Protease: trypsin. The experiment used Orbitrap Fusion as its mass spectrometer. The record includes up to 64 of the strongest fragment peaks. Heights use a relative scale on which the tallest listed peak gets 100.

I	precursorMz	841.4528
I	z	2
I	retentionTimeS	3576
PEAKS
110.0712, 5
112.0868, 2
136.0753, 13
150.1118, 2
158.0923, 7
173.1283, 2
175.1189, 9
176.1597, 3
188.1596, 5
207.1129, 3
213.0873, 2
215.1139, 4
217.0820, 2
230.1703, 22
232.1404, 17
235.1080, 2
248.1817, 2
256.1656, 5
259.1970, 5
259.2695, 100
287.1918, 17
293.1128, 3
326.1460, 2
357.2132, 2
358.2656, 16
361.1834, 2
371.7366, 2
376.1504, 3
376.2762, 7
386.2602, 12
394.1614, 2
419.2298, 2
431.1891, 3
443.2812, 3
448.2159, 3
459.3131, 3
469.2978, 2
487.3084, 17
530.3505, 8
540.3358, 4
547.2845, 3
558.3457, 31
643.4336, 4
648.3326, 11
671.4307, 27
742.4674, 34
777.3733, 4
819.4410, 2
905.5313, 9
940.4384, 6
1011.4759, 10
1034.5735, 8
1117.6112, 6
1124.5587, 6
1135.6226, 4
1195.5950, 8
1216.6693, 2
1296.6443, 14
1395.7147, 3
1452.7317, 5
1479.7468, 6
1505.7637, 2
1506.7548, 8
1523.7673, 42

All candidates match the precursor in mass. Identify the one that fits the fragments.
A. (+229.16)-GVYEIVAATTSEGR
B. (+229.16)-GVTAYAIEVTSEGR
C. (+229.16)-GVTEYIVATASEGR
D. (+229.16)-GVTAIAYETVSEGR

Best fit: D
The number of matched b and y ions is 8 for A, 16 for B, 10 for C and 22 for D.

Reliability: firm, 99%
Interpreted peaks: y1 at 175.1189 | y2 at 232.1404 | y3 at 361.1834 | y4 at 448.2159 | y5 at 547.2845 | y6 at 648.3326 | y7 at 777.3733 | y8 at 940.4384 | y9 at 1011.4759 | y10 at 1124.5587 | y11 at 1195.5950 | y12 at 1296.6443 | y13 at 1395.7147 | b1 at 287.1918 | b2 at 386.2602 | b3 at 487.3084 | b4 at 558.3457 | b5 at 671.4307 | b6 at 742.4674 | b7 at 905.5313 | b8 at 1034.5735 | b9 at 1135.6226 | y1-NH3 at 158.0923 | y2-NH3 at 215.1139 | y4-NH3 at 431.1891 | b3-H2O at 469.2978 | b4-H2O at 540.3358 | b9-H2O at 1117.6112 | b10-H2O at 1216.6693 | a1 at 259.1970 | a2 at 358.2656 | a3 at 459.3131 | a4 at 530.3505 | a5 at 643.4336 | internal-AY-CO at 207.1129 | internal-SE at 217.0820 | internal-AY at 235.1080 | internal-AIA at 256.1656 | internal-YE at 293.1128 | internal-TAIA at 357.2132 | internal-YET-H2O at 376.1504 | internal-YET at 394.1614 | internal-AIAY at 419.2298 | imm. R-NH3 at 112.0868 | imm. Y at 136.0753 | intact tag at 230.1703